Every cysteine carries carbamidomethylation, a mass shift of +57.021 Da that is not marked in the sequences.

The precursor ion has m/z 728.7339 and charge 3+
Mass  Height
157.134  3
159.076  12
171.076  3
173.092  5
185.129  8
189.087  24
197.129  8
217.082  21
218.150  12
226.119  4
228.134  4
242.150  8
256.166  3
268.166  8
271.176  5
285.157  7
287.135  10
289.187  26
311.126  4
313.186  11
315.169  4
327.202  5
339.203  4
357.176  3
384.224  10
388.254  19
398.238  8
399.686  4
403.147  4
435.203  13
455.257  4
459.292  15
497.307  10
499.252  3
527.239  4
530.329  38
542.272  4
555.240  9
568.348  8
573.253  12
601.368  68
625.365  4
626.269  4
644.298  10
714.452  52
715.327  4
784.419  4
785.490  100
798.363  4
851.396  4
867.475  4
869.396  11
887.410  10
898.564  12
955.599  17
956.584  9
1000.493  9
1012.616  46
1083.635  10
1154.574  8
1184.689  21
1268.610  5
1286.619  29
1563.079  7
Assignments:
y2+	218.150
y3+	289.187
y4+	388.254
y5+	459.292
y6+	530.329
y7+	601.368
y8+	714.452
y9+	785.490
y10+	898.564
y11+	955.599
y12+	1012.616
y14+	1184.689
b2+	217.082
b4+	403.147
b6+	573.253
b7+	644.298
b8+	715.327
b10+	887.410
b11+	1000.493
b15+	1286.619
y3-H2O+	271.176
b6-H2O+	555.240
b9-H2O+	798.363
b10-H2O+	869.396
b13-H2O+	1154.574
b15-H2O+	1268.610
a2+	189.087
internal IA-CO	157.134
internal AT	173.092
internal IA	185.129
internal GGI	228.134
internal AGI	242.150
internal IAA	256.166
internal TAGG	287.135
internal AGIA	313.186
internal AATA	315.169
internal ALAA	327.202
internal N(deam)AGI	357.176
Potential peptides:
  SEN(deam)AGIAATAITAGGIALAAAVAAK [high, 95%]
Molecular formula: C94H162N26O33 | Monoisotopic mass: 2183.1798 Da | Precursor error: +0.0 ppm | Cleavages seen: 18 of 24 | Neutral mass: 2183.180 Da | Order taken from the database: S1-E2, N3-A4, G5-I6, T9-A10, T12-A13, A24-K25

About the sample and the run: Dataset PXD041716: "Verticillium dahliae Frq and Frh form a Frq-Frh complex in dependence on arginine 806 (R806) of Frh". The sample material stems from Verticillium dahliae JR2. Experimental condition: strain: JR2; material: mycelium; medium: simulated xylem medium; time: 2 days; extract: GFP pull-down eluate. Digestion: trypsin. Measured on Q Exactive HF. Processing: isotope clusters collapsed and converted to charge 1; other peaks left as measured.